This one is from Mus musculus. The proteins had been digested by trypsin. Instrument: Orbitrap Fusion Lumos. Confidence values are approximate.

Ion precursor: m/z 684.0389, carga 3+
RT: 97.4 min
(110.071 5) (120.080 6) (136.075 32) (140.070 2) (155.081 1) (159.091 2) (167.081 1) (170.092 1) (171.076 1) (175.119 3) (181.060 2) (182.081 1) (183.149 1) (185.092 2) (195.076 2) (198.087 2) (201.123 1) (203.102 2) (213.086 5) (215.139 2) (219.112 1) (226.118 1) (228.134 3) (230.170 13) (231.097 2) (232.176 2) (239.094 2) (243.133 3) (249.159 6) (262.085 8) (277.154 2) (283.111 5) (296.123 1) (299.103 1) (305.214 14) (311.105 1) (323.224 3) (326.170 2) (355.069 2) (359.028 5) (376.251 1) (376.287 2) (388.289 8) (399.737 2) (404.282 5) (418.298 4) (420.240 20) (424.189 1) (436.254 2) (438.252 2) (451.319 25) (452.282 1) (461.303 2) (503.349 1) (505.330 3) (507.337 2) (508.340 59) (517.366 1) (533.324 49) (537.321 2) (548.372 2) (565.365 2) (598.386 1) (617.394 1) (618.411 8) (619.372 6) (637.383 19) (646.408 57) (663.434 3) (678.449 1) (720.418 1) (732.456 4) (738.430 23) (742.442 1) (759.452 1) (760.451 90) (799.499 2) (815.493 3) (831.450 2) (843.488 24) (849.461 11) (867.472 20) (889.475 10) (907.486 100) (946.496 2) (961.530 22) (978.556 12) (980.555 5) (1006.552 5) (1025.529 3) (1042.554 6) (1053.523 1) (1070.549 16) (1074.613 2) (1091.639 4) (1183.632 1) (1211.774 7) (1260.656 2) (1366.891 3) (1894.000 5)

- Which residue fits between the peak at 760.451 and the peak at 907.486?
  The gap amounts to 147.035; the matching residue is methionine (M) with oxidation at residue mass 147.035.

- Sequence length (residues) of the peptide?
  Peptide length = 12 residues.

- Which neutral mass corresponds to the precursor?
  Taking the proton mass 1.00728 off the m/z and then multiplying by 3 gives 2049.095 Da.

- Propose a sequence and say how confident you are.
  1) (tmtpro)-DLLNM(ox)YIETEGK(tmtpro) | near certain

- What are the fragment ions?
  m/z 451.32: y1
m/z 508.34: y2
m/z 637.38: y3
m/z 738.43: y4
m/z 867.47: y5
m/z 980.56: y6
m/z 420.24: b1
m/z 533.32: b2
m/z 646.41: b3
m/z 760.45: b4
m/z 907.49: b5
m/z 1070.55: b6
m/z 1183.63: b7
m/z 619.37: y3-H2O
m/z 720.42: y4-H2O
m/z 849.46: y5-H2O
m/z 742.44: b4-H2O
m/z 843.49: b5-CH4SO
m/z 889.48: b5-H2O
m/z 1006.55: b6-CH4SO
m/z 1053.52: b6-NH3
m/z 505.33: a2
m/z 618.41: a3
m/z 732.46: a4
m/z 1042.55: a6
m/z 203.10: int ET-CO
m/z 213.09: int ET-H2O
m/z 215.14: int IE-CO
m/z 228.13: int LN
m/z 231.10: int ET
m/z 243.13: int IE
m/z 249.16: int YI-CO
m/z 262.09: int NM(ox)
m/z 277.15: int YI
m/z 283.11: int M(ox)Y-CO
m/z 311.11: int M(ox)Y
m/z 424.19: int M(ox)YI
m/z 136.08: immonium Y
m/z 305.21: tag ion

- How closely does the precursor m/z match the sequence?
  The m/z calculates to 684.0389, so the error is 0.0 ppm.

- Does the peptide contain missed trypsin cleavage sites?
  Zero missed sites.